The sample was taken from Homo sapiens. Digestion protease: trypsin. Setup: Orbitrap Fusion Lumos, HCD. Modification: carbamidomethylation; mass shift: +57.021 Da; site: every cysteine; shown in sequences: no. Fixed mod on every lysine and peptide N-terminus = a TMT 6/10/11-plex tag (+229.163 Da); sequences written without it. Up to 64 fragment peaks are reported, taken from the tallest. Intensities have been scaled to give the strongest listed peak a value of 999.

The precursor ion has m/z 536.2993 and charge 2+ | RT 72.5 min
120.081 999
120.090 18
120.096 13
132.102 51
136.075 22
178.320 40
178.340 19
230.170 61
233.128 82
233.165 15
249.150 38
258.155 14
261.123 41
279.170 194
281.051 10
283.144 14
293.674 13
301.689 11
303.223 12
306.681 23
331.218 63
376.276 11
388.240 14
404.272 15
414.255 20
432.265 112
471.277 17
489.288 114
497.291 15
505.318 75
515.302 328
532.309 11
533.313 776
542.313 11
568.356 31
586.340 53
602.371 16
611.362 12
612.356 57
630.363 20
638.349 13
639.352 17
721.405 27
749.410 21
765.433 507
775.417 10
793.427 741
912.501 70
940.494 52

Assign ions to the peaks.
120.081 [imm. F]; 533.313 [b3]; 793.427 [b5]; 765.433 [a5]; 515.302 [b3-18]; 279.170 [y2]; 432.265 [b2]; 233.128 [internal PY-28]; 505.318 [a3]; 912.501 [a6]; 331.218 [b1]; 230.170 [tag ion]; 612.356 [b4-18]; 940.494 [b6]; 132.102 [y1]; 261.123 [internal PY]; 136.075 [imm. Y]; 414.255 [b2-18]; 630.363 [b4]; 602.371 [a4]; 404.272 [a2]; 303.223 [a1]; 775.417 [b5-18]

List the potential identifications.
TTTPYFL
Chance of being right: 99%

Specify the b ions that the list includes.
b1, b2, b3, b4, b5 and b6.

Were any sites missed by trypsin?
No missed sites.